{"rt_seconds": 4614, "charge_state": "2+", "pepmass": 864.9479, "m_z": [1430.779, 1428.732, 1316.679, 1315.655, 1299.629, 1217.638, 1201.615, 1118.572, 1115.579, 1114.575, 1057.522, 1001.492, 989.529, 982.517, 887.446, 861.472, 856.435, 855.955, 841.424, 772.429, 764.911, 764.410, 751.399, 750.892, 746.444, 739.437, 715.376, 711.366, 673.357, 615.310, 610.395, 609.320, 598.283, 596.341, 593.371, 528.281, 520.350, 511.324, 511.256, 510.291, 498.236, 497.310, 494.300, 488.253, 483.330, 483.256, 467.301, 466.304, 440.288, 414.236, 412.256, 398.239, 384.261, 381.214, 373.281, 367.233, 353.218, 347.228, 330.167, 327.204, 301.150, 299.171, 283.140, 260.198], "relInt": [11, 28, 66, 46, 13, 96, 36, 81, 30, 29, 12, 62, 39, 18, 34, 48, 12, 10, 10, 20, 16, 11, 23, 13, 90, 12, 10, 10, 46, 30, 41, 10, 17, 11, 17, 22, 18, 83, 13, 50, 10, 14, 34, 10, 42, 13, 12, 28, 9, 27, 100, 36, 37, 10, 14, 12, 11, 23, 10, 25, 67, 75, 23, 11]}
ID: NSVLNSLNDVYYSLK
Est. probability: 0.99
Modifications: none
Bonds covered: 12 of 14
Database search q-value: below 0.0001
Measured neutral mass: 1727.881 Da
Order not shown by the fragments: N1-S2, L14-K15
Annotation: 301.150 [b3], 1001.492 [y8], 510.291 [y4], 673.357 [y5], 1315.655 [y11], 1201.615 [y10], 887.446 [y7], 1115.579 [y9 isotope], 615.310 [b6], 1114.575 [y9], 1428.732 [y12], 414.236 [b4], 327.204 [int. VLN], 347.228 [y3], 283.140 [b3-H2O], 528.281 [b5], 772.429 [y6], 598.283 [b6-NH3], 764.911 [y13 2+ isotope], 511.256 [b5-NH3], 856.435 [p-NH3 2+], 764.410 [y13 2+], 260.198 [y2], 855.955 [p-H2O 2+], 711.366 [b7-NH3]

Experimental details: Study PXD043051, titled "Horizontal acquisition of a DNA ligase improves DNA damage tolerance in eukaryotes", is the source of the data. This one is from Adineta vaga. Conditions of this sample: material: whole animal soluble protein extract. Digestion protease: trypsin. Spectrometer: timsTOF Pro.